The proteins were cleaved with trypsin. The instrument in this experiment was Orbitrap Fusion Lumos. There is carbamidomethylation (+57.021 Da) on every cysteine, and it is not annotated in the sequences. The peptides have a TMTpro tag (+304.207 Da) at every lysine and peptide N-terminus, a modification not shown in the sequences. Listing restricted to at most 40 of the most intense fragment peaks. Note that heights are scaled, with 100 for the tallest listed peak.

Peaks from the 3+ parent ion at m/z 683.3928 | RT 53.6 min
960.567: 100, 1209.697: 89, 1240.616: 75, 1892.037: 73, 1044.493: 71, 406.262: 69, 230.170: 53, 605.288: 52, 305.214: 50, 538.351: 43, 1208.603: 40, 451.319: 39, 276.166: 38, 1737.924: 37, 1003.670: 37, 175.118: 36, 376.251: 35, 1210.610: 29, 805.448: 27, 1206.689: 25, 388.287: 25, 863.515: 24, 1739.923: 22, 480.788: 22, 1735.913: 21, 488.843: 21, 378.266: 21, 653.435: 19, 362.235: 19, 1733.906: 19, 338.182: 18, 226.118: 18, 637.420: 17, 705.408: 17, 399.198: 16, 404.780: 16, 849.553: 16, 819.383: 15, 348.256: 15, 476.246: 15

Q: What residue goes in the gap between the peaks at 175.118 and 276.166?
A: Gap: 101.048 | Match: threonine (T) | Residue mass: 101.048

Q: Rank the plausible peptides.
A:
1. AKPVPQVDEAETR [99%]

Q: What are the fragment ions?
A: 175.118: y1, 276.166: y2, 305.214: tag ion, 348.256: a1, 376.251: b1, 404.780: b2^2, 476.246: y4, 605.288: y5, 819.383: y7, 1044.493: y9, 1240.616: y11

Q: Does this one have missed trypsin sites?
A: No, none.

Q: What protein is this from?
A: Something about silencing protein 10 (Utp3, Q9JI13), residues 186 to 198.

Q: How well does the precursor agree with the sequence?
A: Against the calculated m/z of 683.3926, the error is +0.3 ppm.